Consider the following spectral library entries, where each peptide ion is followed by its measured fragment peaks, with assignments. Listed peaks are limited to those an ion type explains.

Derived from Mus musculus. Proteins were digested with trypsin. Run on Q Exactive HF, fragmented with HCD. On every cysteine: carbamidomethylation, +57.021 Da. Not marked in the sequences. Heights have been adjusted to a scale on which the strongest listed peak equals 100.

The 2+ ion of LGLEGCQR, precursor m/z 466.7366
143.118 -> 32 [a2]
158.093 -> 15 [y1-17]
171.113 -> 19 [b2]
175.119 -> 64 [y1]
286.151 -> 13 [y2-17]
520.231 -> 100 [y4]
631.263 -> 13 [y5-18]
649.274 -> 74 [y5]
762.358 -> 21 [y6]
819.379 -> 88 [y7]
Conf.: confident, 99%

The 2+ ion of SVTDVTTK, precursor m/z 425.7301
129.103 -> 37 [y1-18]
130.087 -> 12 [y1-17]
147.113 -> 17 [y1]
159.113 -> 100 [a2]
169.097 -> 3 [b2-18]
187.108 -> 13 [b2]
230.150 -> 4 [y2-18]
248.161 -> 15 [y2]
298.140 -> 3 [internal-VTD-18]
316.151 -> 6 [internal-VTD]
349.209 -> 15 [y3]
417.199 -> 5 [internal-TDVT]
448.277 -> 12 [y4]
563.305 -> 6 [y5]
664.352 -> 24 [y6]
Conf.: confident, 99%

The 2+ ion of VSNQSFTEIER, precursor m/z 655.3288
120.081 -> 12 [immonium F]
158.093 -> 6 [y1-17]
159.113 -> 18 [a2]
169.097 -> 4 [b2-18]
175.119 -> 50 [y1]
184.072 -> 8 [internal-SN-18]
187.108 -> 14 [b2]
202.083 -> 13 [internal-SN]
215.140 -> 5 [internal-EI-28]
243.109 -> 17 [internal-NQ]
243.134 -> 5 [internal-EI]
283.140 -> 7 [b3-18]
304.162 -> 21 [y2]
312.131 -> 5 [internal-SNQ-18]
330.141 -> 13 [internal-SNQ]
417.246 -> 31 [y3]
496.246 -> 5 [y8-18^2+]
546.289 -> 19 [y4]
647.337 -> 53 [y5]
794.406 -> 58 [y6]
863.427 -> 9 [y7-18]
881.438 -> 100 [y7]
991.485 -> 8 [y8-18]
992.473 -> 20 [y8-17]
1009.493 -> 20 [y8]
1123.541 -> 15 [y9]
1193.544 -> 6 [y10-17]
1210.573 -> 19 [y10]
Conf.: probable, 90%